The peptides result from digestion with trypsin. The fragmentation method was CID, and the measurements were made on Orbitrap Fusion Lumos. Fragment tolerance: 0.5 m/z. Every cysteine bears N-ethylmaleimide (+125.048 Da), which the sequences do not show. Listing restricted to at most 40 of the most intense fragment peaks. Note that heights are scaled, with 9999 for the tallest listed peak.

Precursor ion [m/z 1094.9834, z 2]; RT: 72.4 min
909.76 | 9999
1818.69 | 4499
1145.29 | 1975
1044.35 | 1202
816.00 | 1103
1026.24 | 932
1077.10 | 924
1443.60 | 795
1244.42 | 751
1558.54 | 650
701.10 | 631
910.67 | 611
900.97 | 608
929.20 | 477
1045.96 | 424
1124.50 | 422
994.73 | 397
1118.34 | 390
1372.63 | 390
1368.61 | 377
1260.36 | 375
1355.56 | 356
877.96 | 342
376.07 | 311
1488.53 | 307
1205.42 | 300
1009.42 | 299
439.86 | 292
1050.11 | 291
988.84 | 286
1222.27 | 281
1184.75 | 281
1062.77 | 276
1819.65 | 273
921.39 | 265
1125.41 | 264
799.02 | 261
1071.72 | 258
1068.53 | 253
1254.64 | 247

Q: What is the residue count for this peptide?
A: 19 residues.

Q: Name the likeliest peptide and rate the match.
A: EAGIPYDAQVTDIDYM[Oxidation]EDK (confidence 99%)

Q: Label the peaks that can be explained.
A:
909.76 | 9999 y15(2+)
1818.69 | 4499 y15
1145.29 | 1975 y9
1044.35 | 1202 y8 or b10
816.00 | 1103 y6
1026.24 | 932 y8-H2O or b10-H2O
1077.10 | 924 ?
1443.60 | 795 y12
1244.42 | 751 y10
1558.54 | 650 y13
701.10 | 631 y5
910.67 | 611 ?
900.97 | 608 ?
929.20 | 477 y7
1045.96 | 424 ?
1124.50 | 422 ?
994.73 | 397 y17(2+)
1118.34 | 390 ?
1372.63 | 390 y11
1368.61 | 377 ?
1260.36 | 375 b12
1355.56 | 356 ?
877.96 | 342 ?
376.07 | 311 ?
1488.53 | 307 b14
1205.42 | 300 ?
1009.42 | 299 ?
439.86 | 292 ?
1050.11 | 291 ?
988.84 | 286 ?
1222.27 | 281 ?
1184.75 | 281 ?
1062.77 | 276 ?
1819.65 | 273 y15 M+1
921.39 | 265 ?
1125.41 | 264 ?
799.02 | 261 ?
1071.72 | 258 ?
1068.53 | 253 ?
1254.64 | 247 ?

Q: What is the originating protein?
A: Sucrase-isomaltase, intestinal (Sis, F8VQM5), residues 367 to 385.